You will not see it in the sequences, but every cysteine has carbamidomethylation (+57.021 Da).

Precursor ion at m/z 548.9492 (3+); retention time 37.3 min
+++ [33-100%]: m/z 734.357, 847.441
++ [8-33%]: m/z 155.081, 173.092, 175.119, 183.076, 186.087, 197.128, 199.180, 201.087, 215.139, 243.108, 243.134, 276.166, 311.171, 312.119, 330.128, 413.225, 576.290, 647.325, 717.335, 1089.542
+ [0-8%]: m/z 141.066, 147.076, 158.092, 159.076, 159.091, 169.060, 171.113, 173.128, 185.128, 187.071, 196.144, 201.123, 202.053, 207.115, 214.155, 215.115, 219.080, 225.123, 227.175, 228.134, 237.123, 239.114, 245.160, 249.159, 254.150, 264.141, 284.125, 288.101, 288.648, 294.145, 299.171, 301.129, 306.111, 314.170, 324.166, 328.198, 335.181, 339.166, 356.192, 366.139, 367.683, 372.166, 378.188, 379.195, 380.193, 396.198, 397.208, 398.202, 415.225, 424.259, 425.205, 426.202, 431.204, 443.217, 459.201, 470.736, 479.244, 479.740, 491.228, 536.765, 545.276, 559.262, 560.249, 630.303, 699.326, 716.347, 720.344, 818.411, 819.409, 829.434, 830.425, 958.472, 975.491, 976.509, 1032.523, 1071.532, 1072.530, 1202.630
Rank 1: EAELLGGQLSAYHTR
Match probability: 99%
Precursor error: -0.6 ppm
Matched intensity: 77%
Bond coverage: 13 of 14
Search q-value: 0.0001
From protein: Cytochrome b-c1 complex subunit 2, mitochondrial (MMYC01_202011, A0A175WDA3)
Protein positions: 102-116
Organism: Madurella mycetomatis
Residues whose order the peaks leave open: E1-A2
Explained peaks:
| m/z | ion |
|---|---|
| 175.12 | y1 |
| 276.17 | y2 |
| 413.23 | y3 |
| 207.12 | y3 2+ |
| 576.29 | y4 |
| 288.65 | y4 2+ |
| 647.33 | y5 |
| 324.17 | y5 2+ |
| 734.36 | y6 |
| 367.68 | y6 2+ |
| 847.44 | y7 |
| 975.49 | y8 |
| 1032.52 | y9 |
| 1089.54 | y10 |
| 545.28 | y10 2+ |
| 1202.63 | y11 |
| 201.09 | b2 |
| 330.13 | b3 |
| 443.22 | b4 |
| 158.09 | y1-NH3 |
| 396.20 | y3-NH3 |
| 559.26 | y4-NH3 |
| 630.30 | y5-NH3 |
| 716.35 | y6-H2O |
| 717.34 | y6-NH3 |
| 829.43 | y7-H2O |
| 958.47 | y8-NH3 |
| 479.24 | y8-H2O 2+ |
| 479.74 | y8-NH3 2+ |
| 1071.53 | y10-H2O |
| 536.77 | y10-NH3 2+ |
| 183.08 | b2-H2O |
| 312.12 | b3-H2O |
| 425.21 | b4-H2O |
| 173.09 | a2 |
| 141.07 | int SA-H2O |
| 159.08 | int SA |
| 171.11 | int LG |
| 173.13 | int LS-CO |
| 186.09 | int GQ |
| 199.18 | int LL-CO |
| 201.12 | int LS |
| 215.14 | int EL-CO |
| 225.12 | int EL-H2O |
| 227.18 | int LL |
| 228.13 | int LGG |
| 239.11 | int HT |
| 243.11 | int GGQ |
| 243.13 | int EL |
| 299.17 | int GQL |
| 301.13 | int YH |
| 314.17 | int AEL |
| 356.19 | int LGGQ |
| 372.17 | int AYH |
| 459.20 | int SAYH |

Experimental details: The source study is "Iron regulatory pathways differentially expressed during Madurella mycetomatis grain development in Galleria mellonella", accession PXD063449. Taxon: Madurella mycetomatis. Enzyme used for proteolysis: trypsin. Run on Q Exactive, fragmented with HCD.